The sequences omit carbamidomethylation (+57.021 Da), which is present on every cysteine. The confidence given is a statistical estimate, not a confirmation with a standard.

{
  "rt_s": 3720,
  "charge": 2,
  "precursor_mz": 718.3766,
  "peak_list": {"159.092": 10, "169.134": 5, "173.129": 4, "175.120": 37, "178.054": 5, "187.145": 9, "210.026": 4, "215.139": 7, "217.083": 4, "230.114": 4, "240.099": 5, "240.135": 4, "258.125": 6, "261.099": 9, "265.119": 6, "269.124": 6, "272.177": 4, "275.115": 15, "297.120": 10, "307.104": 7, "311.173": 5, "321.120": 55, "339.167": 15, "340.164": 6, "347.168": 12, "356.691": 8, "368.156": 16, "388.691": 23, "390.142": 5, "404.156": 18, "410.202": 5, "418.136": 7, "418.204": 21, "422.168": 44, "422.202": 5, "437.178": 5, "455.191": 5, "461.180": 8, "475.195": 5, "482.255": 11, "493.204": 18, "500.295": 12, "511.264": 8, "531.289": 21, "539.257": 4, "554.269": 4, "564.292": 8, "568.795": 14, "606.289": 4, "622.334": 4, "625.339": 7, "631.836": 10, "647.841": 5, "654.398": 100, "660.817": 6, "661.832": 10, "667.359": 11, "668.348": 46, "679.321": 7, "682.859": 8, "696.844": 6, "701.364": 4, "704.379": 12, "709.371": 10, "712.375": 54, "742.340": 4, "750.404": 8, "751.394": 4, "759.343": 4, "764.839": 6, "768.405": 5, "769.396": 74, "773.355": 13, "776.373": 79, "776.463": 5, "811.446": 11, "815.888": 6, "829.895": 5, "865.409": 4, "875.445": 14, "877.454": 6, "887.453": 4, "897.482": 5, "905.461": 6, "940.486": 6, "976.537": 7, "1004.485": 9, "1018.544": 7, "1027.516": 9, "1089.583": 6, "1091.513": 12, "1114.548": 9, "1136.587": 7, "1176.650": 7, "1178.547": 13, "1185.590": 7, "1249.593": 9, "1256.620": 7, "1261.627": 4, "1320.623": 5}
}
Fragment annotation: y(7) (769.396), y(6) (668.348), y(1) (175.120), y(5) (531.289), y(4) (418.204), y(3) (347.168), b(6) (667.359), parent-H2O++ (709.371), Imm-W (159.092), y(12)++ (682.859), a(5) (511.264), b(7)-H2O (750.404), b(9) (1018.544), b(10) (1089.583), b(8) (905.461), b(3) (240.099), b(7) (768.405), y(8) (897.482), b(12) (1261.627), b(5) (539.257), b(8)-H2O (887.453), y(7)-H2O (751.394)
Shortlist:
* AGE[Dehydrated]WLKTHLAGDR (85%)
Modified residues: dehydration on E3 | Elemental formula: C64H98N20O18 | Calculated mass: 1434.7368 Da | Error: +1.3 ppm | Share of listed intensity explained: 26% | Backbone bonds with an ion: 9 of 12 | Protein match: Cytochrome b6-f complex iron-sulfur subunit, chloroplastic (petC, P49728) | Residues: 92-104 | Organism: Chlamydomonas reinhardtii | Observed mass: 1434.739 Da | Residues the ladder does not order: G2-E3, W4-L5, G11-D12

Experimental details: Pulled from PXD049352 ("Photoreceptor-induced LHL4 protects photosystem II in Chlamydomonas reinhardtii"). The origin of the sample is Chlamydomonas reinhardtii. Proteins were digested with trypsin. Spectrometer: Orbitrap Exploris 480.